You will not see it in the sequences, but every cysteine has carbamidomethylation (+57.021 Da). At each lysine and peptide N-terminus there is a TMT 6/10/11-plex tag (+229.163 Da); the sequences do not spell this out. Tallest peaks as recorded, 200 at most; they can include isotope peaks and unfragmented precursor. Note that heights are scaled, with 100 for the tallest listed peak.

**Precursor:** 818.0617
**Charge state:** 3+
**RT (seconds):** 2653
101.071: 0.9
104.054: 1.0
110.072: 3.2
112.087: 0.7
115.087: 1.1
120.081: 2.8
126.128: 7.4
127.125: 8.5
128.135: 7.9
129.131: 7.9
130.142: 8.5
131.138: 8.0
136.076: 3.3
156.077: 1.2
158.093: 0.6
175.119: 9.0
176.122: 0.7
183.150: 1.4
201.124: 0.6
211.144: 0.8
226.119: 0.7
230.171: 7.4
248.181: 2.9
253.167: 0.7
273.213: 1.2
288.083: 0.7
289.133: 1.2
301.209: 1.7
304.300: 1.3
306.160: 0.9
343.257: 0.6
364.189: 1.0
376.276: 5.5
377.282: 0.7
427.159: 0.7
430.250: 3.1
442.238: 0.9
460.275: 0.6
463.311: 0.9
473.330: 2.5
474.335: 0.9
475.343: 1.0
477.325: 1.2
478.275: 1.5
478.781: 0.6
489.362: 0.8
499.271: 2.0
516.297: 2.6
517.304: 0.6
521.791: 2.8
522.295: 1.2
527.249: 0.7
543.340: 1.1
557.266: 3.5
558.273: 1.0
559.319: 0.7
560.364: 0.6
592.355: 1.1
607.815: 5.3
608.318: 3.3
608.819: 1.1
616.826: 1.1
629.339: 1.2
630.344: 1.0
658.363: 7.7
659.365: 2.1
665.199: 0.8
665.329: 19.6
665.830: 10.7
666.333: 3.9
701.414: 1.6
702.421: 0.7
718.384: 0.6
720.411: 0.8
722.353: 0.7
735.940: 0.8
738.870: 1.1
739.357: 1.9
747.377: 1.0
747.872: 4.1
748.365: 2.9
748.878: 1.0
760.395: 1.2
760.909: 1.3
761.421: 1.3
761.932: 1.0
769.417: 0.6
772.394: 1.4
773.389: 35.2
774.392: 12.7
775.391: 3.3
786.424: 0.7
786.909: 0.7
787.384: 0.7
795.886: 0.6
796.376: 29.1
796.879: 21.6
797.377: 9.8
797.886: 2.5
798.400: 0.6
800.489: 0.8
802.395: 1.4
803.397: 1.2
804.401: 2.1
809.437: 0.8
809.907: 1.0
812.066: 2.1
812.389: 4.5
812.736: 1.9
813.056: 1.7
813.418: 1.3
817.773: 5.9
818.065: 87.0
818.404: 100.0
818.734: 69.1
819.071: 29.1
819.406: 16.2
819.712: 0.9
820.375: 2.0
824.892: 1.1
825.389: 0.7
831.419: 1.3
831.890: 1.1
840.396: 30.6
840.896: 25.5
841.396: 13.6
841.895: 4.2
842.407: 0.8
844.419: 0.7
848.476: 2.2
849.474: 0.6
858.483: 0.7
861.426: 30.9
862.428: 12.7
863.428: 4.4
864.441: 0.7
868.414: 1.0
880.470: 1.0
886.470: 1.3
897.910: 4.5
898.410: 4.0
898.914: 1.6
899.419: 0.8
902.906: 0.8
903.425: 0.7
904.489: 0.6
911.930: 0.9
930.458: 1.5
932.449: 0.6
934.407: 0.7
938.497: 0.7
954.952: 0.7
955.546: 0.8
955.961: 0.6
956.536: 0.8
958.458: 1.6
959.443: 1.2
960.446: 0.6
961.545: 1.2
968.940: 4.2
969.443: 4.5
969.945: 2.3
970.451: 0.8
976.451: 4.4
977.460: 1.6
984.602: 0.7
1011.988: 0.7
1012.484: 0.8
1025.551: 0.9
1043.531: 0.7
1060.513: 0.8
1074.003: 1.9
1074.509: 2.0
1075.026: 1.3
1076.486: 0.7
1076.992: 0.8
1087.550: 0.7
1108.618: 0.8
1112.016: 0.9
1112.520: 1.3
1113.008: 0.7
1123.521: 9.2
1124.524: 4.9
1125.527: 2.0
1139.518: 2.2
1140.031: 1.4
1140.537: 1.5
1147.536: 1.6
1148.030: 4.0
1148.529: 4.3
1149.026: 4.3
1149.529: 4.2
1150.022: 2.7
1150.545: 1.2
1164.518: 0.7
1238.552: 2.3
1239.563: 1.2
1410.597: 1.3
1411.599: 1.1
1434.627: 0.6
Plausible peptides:
* AELDDLRGDDFN(deam)GSSNPLMR (99%)
Mods: deamidation on N12
Formula: C99[13C]4H163N28[15N]O38S
Theoretical neutral mass: 2451.1539 Da
Explained intensity: 82%
Bonds covered: 17 of 19
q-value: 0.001
Protein: MTCL family member 3 (Mtcl3, A0ABK0L8H3)
Location: 614-633
Organism: Rattus norvegicus
Annotated peaks: 104.054 (M immonium); 112.087 (R-NH3 immonium); 120.081 (F immonium); 126.128 (reporter); 127.125 (reporter); 128.135 (reporter); 129.131 (reporter); 130.142 (reporter); 131.138 (reporter); 158.093 (y1-NH3); 175.119 (y1); 176.122 (y1 M+1); 183.150 (internal-PL-CO); 211.144 (internal-PL); 230.171 (tag ion); 273.213 (a1); 288.083 (internal-GDD); 289.133 (y2-NH3); 301.209 (b1); 306.160 (y2); 430.250 (b2); 499.271 (y4-NH3); 516.297 (y4); 517.304 (y4 M+1); 521.791 (b7^2); 522.295 (b7^2 M+1); 543.340 (b3); 607.815 (b9^2); 608.318 (b9^2 M+1); 608.819 (b9^2 M+2); 658.363 (b4); 659.365 (b4 M+1); 665.329 (b10^2); 665.830 (b10^2 M+1); 666.333 (b10^2 M+2); 738.870 (b11^2); 773.389 (b5); 774.392 (b5 M+1); 775.391 (b5 M+2); 787.384 (y7-NH3); 796.376 (b12^2); 796.879 (b12^2 M+1); 797.377 (b12^2 M+2); 797.886 (b12^2 M+3); 804.401 (y7); 812.066 (precursor-H2O^3); 812.389 (precursor-NH3^3); 818.065 (precursor^3); 818.404 (precursor^3 M+1); 818.734 (precursor^3 M+2); 819.071 (precursor^3 M+3); 824.892 (b13^2); 825.389 (b13^2 M+1); 831.890 (y15-NH3^2); 840.396 (y15^2); 840.896 (y15^2 M+1); 841.396 (y15^2 M+2); 841.895 (y15^2 M+3); 858.483 (a6); 861.426 (y8); 862.428 (y8 M+1); 863.428 (y8 M+2); 868.414 (b14^2); 886.470 (b6); 897.910 (y16^2); 898.410 (y16^2 M+1); 898.914 (y16^2 M+2); 899.419 (y16^2 M+3); 902.906 (b15-H2O^2); 911.930 (b15^2); 968.940 (b16^2); 969.443 (b16^2 M+1); 969.945 (b16^2 M+2); 970.451 (b16^2 M+3); 976.451 (y9); 977.460 (y9 M+1); 1025.551 (b7-NH3); 1074.003 (b18^2); 1074.509 (b18^2 M+1); 1076.486 (y19^2); 1076.992 (y19^2 M+1); 1123.521 (y10); 1124.524 (y10 M+1); 1125.527 (y10 M+2); 1139.518 (b19^2); 1238.552 (y11); 1239.563 (y11 M+1); 1410.597 (y13); 1411.599 (y13 M+1)

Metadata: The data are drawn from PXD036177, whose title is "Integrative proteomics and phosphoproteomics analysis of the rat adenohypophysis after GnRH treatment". Organism(s): Rattus norvegicus. The sample: material: adenohypophysis; multiplexed conditions: negative control and GnRH (gonadorelin) treated. The peptides result from digestion with trypsin. The mass spectrometer used was Q Exactive HF, with HCD as the fragmentation method.